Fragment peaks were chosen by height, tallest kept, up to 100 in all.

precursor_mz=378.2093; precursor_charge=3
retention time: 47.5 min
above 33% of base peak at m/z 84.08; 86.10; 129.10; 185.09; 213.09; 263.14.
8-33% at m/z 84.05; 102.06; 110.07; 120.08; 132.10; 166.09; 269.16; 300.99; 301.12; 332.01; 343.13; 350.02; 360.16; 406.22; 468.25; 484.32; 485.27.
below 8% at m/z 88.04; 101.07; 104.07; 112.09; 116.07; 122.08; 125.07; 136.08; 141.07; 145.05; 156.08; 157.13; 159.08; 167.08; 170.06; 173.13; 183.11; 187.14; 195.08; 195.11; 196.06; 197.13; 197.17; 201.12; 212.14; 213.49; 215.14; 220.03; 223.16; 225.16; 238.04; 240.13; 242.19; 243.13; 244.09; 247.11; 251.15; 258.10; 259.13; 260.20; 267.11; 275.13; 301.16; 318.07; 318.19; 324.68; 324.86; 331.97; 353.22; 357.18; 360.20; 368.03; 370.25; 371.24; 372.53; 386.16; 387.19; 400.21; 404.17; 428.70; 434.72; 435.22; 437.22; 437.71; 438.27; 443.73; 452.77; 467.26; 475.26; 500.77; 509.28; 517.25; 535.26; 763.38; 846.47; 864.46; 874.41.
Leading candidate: KIQDLEHHL
ID confidence: almost certain, 99%
Explained intensity: 36%
Backbone bonds with an ion: 7 of 8
From protein: Rab GTPase-activating protein 1 (RABGAP1, Q9Y3P9)
Location: 1027-1035
Organism: Homo sapiens
Precursor neutral mass: 1131.606 Da
Residues whose order the peaks leave open: K1-I2
Annotated peaks: 84.05 = Imm-E-18, 84.08 = Imm-K-17, 86.10 = Imm-L/I, 88.04 = Imm-D, 101.07 = Imm-Q, 102.06 = Imm-E, 110.07 = Imm-H, 132.10 = y1, 225.16 = b2-17, 242.19 = b2, 251.15 = y2-18, 259.13 = y4-18(2+), 269.16 = y2, 324.68 = y5(2+), 353.22 = b3-17, 357.18 = int(IQD), 370.25 = b3, 372.53 = parent-17(3+), 386.16 = int(EHH-18), 404.17 = int(EHH), 406.22 = y3, 437.22 = y7-18(2+), 437.71 = y7-17(2+), 467.26 = b4-18, 468.25 = b4-17, 485.27 = b4, 517.25 = y4-18, 535.26 = y4, 763.38 = y6, 864.46 = b7, 874.41 = y7-17

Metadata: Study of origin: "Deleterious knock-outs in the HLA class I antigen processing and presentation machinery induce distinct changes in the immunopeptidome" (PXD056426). The biological source of the sample is Homo sapiens. Sample conditions: strain: HAP1; material: cultured cells; extract: HLA class I immunopeptides (W6/32 immunoprecipitation). No enzymatic digestion preceded the measurement of these peptides. Instrument and fragmentation method: Q Exactive HF, HCD.